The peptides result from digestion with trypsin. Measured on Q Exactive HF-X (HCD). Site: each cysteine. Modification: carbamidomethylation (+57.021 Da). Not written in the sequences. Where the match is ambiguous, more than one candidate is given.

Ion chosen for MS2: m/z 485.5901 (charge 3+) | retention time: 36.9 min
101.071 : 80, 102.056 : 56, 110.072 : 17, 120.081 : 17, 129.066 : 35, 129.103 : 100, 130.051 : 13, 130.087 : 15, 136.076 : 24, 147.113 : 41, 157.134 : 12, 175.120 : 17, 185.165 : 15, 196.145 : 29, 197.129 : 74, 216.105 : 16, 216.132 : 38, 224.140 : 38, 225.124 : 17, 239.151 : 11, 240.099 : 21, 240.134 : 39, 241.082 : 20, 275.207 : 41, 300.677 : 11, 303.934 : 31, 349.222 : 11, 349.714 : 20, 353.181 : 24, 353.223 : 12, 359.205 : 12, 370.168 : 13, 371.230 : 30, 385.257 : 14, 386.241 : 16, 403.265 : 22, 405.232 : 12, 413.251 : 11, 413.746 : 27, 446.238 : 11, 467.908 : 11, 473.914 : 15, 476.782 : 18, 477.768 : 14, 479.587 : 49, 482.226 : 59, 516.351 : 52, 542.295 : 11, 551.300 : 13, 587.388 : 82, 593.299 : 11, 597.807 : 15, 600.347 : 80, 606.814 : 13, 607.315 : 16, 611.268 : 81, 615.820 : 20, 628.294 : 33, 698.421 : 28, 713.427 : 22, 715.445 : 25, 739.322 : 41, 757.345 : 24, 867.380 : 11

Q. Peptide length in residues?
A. The peptide has 12 residues.

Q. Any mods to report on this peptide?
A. Yes, as follows: cyclisation to pyroglutamate on the N-terminus.

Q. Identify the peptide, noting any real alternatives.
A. [-17.0265]-QLEEEQQALQKK (firm)

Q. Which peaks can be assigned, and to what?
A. 129.10 = y1-H2O, 587.39 = y5, 101.07 = immonium Q, 197.13 = a2, 102.06 = immonium E, 516.35 = y4, 479.59 = parent-H2O+++, 147.11 = y1, 275.21 = y2, 698.42 = y6-NH3, 413.75 = y7-NH3++, 715.45 = y6, 403.27 = y3, 349.71 = y6-NH3++, 615.82 = y10++, 225.12 = b2, 386.24 = y3-NH3, 607.32 = y10-H2O++ M+1, 130.09 = y1-NH3, 477.77 = y8-H2O++, 385.26 = y3-H2O, 551.30 = y9++, 606.81 = y10-H2O++, 542.30 = y9-H2O++

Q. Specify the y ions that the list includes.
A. y1, y2, y3, y4, y5, y6, y9 and y10.

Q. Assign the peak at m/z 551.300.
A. The peak at m/z 551.300 is y9++: the last 9 residues (EEQQALQKK), charge 2+.

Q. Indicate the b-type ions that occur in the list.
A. b2.